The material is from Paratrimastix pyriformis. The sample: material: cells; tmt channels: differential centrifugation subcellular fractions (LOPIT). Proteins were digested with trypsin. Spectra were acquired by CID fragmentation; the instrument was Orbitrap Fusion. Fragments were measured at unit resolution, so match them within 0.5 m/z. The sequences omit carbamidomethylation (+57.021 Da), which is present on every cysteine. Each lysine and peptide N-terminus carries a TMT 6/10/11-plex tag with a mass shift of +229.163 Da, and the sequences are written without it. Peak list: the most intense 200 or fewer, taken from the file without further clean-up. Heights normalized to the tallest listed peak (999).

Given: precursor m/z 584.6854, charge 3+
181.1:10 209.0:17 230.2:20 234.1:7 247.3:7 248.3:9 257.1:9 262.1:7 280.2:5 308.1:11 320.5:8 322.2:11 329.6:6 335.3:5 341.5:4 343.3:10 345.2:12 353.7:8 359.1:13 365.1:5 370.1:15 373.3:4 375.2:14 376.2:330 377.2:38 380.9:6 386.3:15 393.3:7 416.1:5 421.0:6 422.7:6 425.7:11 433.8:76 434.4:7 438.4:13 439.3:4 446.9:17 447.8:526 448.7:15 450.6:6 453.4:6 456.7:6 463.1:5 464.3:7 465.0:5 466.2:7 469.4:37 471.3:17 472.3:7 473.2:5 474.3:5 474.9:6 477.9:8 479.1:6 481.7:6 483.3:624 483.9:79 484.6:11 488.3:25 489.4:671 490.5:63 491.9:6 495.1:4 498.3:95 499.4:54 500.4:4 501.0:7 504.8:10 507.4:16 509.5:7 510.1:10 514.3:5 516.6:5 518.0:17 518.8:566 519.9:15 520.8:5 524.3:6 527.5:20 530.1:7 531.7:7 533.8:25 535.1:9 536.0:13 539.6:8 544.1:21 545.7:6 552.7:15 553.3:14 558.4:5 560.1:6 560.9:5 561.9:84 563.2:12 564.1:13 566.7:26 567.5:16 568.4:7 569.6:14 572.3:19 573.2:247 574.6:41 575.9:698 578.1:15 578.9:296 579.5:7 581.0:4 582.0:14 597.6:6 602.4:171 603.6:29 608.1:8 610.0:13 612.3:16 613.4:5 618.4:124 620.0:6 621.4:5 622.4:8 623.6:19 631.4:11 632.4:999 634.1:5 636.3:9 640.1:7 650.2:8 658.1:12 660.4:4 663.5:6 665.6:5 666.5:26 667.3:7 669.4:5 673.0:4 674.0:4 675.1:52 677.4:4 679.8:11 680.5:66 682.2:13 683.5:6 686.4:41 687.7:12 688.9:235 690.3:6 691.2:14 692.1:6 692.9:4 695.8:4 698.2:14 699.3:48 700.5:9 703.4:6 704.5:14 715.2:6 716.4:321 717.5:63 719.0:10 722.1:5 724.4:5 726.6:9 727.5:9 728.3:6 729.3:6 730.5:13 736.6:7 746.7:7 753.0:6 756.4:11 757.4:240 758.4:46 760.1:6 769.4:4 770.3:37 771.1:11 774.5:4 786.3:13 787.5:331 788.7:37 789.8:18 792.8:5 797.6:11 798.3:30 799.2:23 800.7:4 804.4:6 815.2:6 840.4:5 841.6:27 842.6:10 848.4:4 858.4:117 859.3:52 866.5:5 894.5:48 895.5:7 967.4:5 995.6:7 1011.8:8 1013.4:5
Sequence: DIDIAHAANLIK [firm]
Molecular formula: C73[13C]8H136N18[15N]2O22
Mass error: -0.2 ppm
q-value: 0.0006
From protein: formate--tetrahydrofolate ligase (PAPYR_5307, A0ABQ8UMU2)
Location: 8-19
Measured neutral mass: 1751.034 Da
Residues whose order the peaks leave open: D1-D3
Peak identities: 376.2 y1, 377.2 y1 isotope, 447.8 b6++, 483.3 b7++, 489.4 y2, 490.5 y2 isotope, 498.3 y7++, 518.8 b8++, 533.8 y8++, 573.2 b3, 575.9 b9++, 578.9 prec-H2O+++, 602.4 y3, 603.6 y3 isotope, 632.4 b10++, 686.4 b4, 688.9 b11++, 699.3 y4-NH3, 700.5 y4-NH3 isotope, 716.4 y4, 717.5 y4 isotope, 757.4 b5, 758.4 b5 isotope, 787.5 y5, 858.4 y6, 859.3 y6 isotope, 894.5 b6, 895.5 b6 isotope